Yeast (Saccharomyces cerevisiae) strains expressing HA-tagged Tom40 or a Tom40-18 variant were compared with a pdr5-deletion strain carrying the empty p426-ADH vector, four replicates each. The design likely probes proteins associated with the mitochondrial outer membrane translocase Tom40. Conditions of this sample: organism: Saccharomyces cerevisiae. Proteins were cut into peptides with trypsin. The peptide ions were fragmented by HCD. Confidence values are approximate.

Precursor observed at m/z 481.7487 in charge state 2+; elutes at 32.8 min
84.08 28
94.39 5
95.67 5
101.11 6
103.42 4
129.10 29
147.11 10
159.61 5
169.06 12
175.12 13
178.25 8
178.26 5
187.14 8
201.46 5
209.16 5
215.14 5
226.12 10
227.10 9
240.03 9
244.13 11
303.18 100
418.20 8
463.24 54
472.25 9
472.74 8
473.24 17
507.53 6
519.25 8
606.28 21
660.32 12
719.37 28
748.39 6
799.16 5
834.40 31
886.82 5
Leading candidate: KDLSTN[Deamidated]QR
Chance of being right: 0.99
Mods: deamidation on N6 | Monoisotopic mass: 961.4829 Da | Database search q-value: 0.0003 | Precursor neutral mass: 961.483 Da
Peaks accounted for:
Imm-K-17	84.08
a1	101.11
y1	175.12
b2-18	226.12
b2-17	227.10
b2	244.13
y2	303.18
y3	418.20
p-18^2	472.74
p-17^2	473.24
y4	519.25
y5	606.28
b6	660.32
y6	719.37
y7	834.40